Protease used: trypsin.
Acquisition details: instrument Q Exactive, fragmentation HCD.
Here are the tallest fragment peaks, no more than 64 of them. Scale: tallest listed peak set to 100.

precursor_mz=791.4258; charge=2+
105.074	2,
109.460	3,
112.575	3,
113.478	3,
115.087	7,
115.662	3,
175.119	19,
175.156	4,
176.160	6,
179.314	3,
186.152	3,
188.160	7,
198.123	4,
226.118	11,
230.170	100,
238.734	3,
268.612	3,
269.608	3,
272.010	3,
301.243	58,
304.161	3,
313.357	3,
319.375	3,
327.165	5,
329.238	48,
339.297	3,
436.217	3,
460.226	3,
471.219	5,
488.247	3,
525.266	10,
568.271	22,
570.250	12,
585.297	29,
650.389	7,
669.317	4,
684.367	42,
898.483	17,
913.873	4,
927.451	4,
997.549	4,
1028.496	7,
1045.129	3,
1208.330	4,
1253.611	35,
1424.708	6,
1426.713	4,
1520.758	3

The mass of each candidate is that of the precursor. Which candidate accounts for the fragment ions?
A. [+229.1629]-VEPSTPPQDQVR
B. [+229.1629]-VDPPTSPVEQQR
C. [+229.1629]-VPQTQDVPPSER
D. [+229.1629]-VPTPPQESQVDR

Candidate C.

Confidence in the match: firm, 99%
Peaks accounted for:
230.170: whole tag
301.243: a1
329.238: b1
684.367: y6
1253.611: y11
585.297: y5
568.271: y5-NH3
175.119: y1
898.483: b6
570.250: PQTQD internal
226.118: PQ internal
1028.496: y9
471.219: y4-NH3
327.165: PQT internal
669.317: PQTQDV internal
997.549: b7
198.123: PQ-CO internal
927.451: y8
488.247: y4
304.161: y2